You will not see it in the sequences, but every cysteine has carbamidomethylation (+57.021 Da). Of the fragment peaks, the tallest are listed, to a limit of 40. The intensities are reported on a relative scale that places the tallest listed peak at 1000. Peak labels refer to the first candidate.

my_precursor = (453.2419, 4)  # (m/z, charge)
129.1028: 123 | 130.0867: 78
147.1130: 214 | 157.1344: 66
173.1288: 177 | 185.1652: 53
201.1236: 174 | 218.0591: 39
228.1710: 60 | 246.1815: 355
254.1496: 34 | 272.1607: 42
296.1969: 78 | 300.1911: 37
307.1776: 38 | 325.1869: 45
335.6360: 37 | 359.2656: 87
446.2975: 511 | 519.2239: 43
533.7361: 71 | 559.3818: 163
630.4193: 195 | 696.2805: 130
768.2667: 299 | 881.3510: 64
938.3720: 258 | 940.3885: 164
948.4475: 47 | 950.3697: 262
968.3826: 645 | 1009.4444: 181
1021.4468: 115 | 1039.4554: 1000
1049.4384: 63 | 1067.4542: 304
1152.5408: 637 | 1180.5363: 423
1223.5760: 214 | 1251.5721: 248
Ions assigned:
  147.11 y1 +K
  246.18 y2 +V
  359.27 y3 +I
  446.30 y4 +S
  559.38 y5 +L
  630.42 y6 +A
  218.06 b2 +GC
  768.27 b7
  881.35 b8 +L
  968.38 b9 +S
  1067.45 b10 +V
  1180.54 b11 +L
  1251.57 b12 +A
  129.10 y1-H2O
  130.09 y1-NH3
  228.17 y2-H2O
  950.37 b9-H2O
  1049.44 b10-H2O
  940.39 a9
  1039.46 a10
  1152.54 a11
  1223.58 a12
  173.13 internal-LS-CO
  201.12 internal-LS
  254.15 internal-ALS-H2O
  272.16 internal-ALS
  300.19 internal-LSV
Top hit: GCIVGQDLSVLALSIVK + a calcium ion in place of two protons (+37.947 Da) (site open) - probable, 90%
Protein's organism: Verticillium dahliae | Precursor neutral mass: 1808.938 Da

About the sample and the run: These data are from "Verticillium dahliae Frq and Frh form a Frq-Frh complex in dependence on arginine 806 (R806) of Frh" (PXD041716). Taxon: Verticillium dahliae JR2. Sample conditions: strain: JR2; material: mycelium; medium: simulated xylem medium; time: 2 days; extract: GFP pull-down eluate. The proteins underwent trypsin digestion. Spectra from Q Exactive HF. Fragment m/z values are singly charged equivalents where a charge could be assigned, and as recorded otherwise.